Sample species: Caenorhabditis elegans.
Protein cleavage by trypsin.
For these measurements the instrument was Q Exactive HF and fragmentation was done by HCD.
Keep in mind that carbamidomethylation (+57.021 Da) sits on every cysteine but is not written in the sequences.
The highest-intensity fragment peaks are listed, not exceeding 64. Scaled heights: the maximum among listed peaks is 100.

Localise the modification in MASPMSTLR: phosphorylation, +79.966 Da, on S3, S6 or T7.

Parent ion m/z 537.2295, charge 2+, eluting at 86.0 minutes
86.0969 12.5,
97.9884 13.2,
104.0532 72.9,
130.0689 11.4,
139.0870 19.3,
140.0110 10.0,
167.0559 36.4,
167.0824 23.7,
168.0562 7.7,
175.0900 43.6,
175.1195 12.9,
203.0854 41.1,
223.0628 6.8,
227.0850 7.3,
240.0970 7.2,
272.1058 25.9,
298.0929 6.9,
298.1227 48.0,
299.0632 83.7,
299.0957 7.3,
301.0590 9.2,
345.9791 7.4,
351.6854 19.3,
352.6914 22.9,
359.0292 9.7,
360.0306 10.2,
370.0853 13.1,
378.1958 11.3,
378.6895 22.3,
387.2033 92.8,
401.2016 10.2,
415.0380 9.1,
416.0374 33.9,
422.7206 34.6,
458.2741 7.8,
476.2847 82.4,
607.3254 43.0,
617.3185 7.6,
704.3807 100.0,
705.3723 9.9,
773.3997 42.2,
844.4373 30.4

The modification sits at S3, so the peptide is MAS[Phospho]PMSTLR. Checked against y4 at 476.2847, y5 at 607.3254 and y6 at 704.3807: S3 fits, no fit for S6. S3 accounts for y4 at 476.2847, y5 at 607.3254 and y6 at 704.3807, which T7 cannot do.

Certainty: near certain
Assigned peaks: 86.10 = imm. L/I; 104.05 = imm. M; 175.09 = a2; 175.12 = y1; 203.09 = b2; 272.11 = b3-H3PO4; 352.69 = y6^2; 370.09 = b3; 387.20 = y7-H3PO4^2; 422.72 = y8-H3PO4^2; 458.27 = y4-H2O; 476.28 = y4; 607.33 = y5; 704.38 = y6; 773.40 = y7-H3PO4; 844.44 = y8-H3PO4